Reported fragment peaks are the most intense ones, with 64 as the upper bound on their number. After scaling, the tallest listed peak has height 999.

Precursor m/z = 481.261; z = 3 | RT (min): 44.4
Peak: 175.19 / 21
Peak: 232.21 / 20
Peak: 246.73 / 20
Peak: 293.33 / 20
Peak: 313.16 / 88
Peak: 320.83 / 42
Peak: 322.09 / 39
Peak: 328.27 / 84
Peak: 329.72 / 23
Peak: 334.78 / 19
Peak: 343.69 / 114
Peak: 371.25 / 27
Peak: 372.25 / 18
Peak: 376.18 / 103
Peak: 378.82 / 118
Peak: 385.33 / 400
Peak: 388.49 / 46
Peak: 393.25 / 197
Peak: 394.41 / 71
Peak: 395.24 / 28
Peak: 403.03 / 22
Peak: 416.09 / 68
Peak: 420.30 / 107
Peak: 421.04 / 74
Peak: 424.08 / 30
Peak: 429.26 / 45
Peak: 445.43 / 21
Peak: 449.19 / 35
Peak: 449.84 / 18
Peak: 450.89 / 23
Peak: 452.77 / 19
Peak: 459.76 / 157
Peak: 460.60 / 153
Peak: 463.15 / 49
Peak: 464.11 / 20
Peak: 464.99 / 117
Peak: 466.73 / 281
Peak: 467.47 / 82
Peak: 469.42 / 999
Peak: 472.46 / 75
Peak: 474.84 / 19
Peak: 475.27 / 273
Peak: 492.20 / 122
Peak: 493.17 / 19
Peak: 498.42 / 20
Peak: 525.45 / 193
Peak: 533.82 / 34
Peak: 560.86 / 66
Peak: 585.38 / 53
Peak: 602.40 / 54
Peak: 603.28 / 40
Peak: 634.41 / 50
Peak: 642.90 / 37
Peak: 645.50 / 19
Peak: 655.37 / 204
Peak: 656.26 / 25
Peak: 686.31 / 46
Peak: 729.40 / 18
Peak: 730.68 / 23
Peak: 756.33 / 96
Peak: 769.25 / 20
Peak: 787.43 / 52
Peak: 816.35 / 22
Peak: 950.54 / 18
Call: [TMT6plex]-GINATTYVAM[Oxidation]R
Match probability: 0.99
Mods: a TMT 6/10/11-plex tag on the N-terminus and oxidation on M10; Monoisotopic mass: 1440.7598 Da; Matched intensity: 47%; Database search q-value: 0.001
Fragment assignments: y1 at 175.19, y2 at 322.09, y5(2+) at 328.27, b5(2+) at 343.69, y3-NH3 at 376.18, y6(2+) at 378.82, b6-H2O(2+) at 385.33, y3 at 393.25, y7-H2O(2+) at 420.30, y7(2+) at 429.26, y8(2+) at 464.99, b7-H2O(2+) at 466.73, y4 at 492.20, y4+i at 493.17, b8(2+) at 525.45, b9(2+) at 560.86, b4 at 585.38, b10(2+) at 634.41, y5 at 655.37, y5+i at 656.26, b5 at 686.31, y6 at 756.33, b6 at 787.43, b7 at 950.54

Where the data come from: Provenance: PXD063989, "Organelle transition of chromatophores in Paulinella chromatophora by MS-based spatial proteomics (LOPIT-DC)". The sample was prepared from Paulinella chromatophora. Spatial proteomics (LOPIT-DC) of the amoeba Paulinella chromatophora to map protein localisation, including the recently acquired photosynthetic chromatophore organelle. Four independent cultures were lysed and fractionated by differential ultracentrifugation into 10 fractions plus whole cell lysate, which were TMT-labelled and pooled per replicate. Bead-beating lysis, differential centrifugation into 10 fractions plus lysate; protein aggregation capture with trypsin digestion; TMT 11-plex labelling and pooling; 8 peptide fractions by BioSPE PepFrac tips; Orbitrap Fusion Lumos. Enzyme: trypsin. The instrument was Orbitrap Fusion Lumos, and the fragmentation method was CID. Fragment masses are of low resolution, good to about 0.5 m/z.